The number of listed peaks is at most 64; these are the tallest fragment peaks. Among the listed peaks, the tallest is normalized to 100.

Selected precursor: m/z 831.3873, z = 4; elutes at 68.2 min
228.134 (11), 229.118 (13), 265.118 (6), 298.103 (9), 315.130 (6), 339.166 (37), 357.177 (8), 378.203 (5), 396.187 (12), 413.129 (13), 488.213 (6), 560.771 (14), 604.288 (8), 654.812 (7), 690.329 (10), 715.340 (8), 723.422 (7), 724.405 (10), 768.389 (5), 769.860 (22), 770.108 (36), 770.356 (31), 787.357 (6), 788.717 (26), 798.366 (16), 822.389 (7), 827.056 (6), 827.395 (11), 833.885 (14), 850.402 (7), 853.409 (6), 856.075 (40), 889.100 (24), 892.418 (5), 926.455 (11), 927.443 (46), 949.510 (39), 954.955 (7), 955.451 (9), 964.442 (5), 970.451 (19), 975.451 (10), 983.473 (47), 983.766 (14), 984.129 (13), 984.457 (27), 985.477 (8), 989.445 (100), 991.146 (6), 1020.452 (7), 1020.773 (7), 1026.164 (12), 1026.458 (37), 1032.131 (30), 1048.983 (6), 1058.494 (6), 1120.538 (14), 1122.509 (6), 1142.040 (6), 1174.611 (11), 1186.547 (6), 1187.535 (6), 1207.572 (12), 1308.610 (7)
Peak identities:
724.405 → y6
926.455 → y8 +SD
983.473 → y9 +G
1120.538 → y10 +H
560.771 → y10 2+
1207.572 → y11 +S
604.288 → y11 2+
1308.610 → y12 +T
654.812 → y12 2+
690.329 → y13 2+ +A
798.366 → y15 2+ +SE
833.885 → y16 2+ +A
954.955 → y18 2+ +EL
788.717 → y22 3+
827.056 → y23 3+ +D
856.075 → y24 3+ +S
889.100 → y25 3+ +V
927.443 → y26 3+ +D
970.451 → y27 3+ +E
989.445 → y28 3+ +G
1032.131 → y29 3+ +Q
229.118 → b2 +EV
357.177 → b3 +Q
1058.494 → b20 2+
822.389 → y7-NH3
339.166 → b3-H2O
396.187 → b4-H2O
228.134 → int(VQ)
315.130 → int(QGE)
827.395 → y23 3+ isotope
955.451 → y18 2+ isotope
Likeliest peptide: EVQGEDVSDERVAELASEATSHGSDSVLSYR
Estimated probability: 99%
Other contenders: none close
Molecular formula: C136H216N40O57 | Theoretical neutral mass: 3321.5233 Da | Explained intensity: 60% | Bonds covered: 18 of 30 | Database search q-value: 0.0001 | Protein: Phosphoinositide phospholipase C (Esi_0000_0131, D8LB03) | Organism: Ectocarpus siliculosus

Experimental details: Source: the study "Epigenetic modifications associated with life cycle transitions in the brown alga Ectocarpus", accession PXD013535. Sample source (organism): Ectocarpus siliculosus. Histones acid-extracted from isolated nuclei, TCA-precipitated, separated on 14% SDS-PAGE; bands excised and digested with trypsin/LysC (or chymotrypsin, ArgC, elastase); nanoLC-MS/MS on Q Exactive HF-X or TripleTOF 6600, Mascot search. Experimental condition: strain: Ec32; material: histones from isolated nuclei; extract: acid-extracted histones, SDS-PAGE gel band, protease digest. enzyme=trypsin. Acquisition: HCD on Q Exactive HF-X.